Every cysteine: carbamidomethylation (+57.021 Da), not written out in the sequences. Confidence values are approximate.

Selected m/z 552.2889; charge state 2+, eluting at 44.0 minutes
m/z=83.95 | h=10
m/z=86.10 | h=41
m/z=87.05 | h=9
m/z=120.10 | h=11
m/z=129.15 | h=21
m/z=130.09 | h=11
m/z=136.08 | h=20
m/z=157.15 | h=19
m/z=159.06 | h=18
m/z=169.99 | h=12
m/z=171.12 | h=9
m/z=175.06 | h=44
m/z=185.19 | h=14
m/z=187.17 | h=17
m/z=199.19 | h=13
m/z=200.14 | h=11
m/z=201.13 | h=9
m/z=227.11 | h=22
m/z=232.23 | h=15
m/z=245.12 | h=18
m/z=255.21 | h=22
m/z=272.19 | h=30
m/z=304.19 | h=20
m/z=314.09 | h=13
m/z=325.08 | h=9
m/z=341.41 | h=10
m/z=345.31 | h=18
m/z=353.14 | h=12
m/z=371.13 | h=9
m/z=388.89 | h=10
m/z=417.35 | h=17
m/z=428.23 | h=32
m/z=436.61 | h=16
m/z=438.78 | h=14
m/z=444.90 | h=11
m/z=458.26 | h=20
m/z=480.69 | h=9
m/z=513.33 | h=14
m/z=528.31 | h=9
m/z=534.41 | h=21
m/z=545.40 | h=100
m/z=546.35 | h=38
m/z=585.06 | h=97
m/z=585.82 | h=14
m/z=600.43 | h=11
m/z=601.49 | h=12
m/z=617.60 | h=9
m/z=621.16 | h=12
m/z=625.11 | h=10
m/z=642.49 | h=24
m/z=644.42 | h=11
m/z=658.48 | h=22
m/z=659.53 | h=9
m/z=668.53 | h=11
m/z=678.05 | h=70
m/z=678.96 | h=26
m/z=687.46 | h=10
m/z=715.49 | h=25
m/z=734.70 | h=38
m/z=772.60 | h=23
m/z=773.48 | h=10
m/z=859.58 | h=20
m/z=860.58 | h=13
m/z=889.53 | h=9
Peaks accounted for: 175.06 y1+ +R; 232.23 y2+ +G; 345.31 y3+ +I; 458.26 y4+ +I; 545.40 y5+ +S; 658.48 y6+ +I; 715.49 y7+ +G; 772.60 y8+ +G; 859.58 y9+ +S; 245.12 b2+ +ED; 157.15 y1-H2O+; 227.11 b2-H2O+; 314.09 b3-H2O+; 371.13 b4-H2O+; 428.23 b5-H2O+; 304.19 a3+; 86.10 immonium L/I; 546.35 y5+ M+1; 659.53 y6+ M+1; 773.48 y8+ M+1; 860.58 y9+ M+1
Sequence: EDSGGISIIGR (confidence 99%)
Modifications: none; Error: +1.3 ppm; Explained intensity: 42%; Bonds covered: 9 of 10; Protein's organism: Toxoplasma gondii

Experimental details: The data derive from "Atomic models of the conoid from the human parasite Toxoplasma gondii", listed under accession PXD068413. The material is from Toxoplasma gondii. The protein sample was treated with trypsin for digestion. MS instrument: Orbitrap Eclipse. Fragment m/z values are accurate only to about 0.5.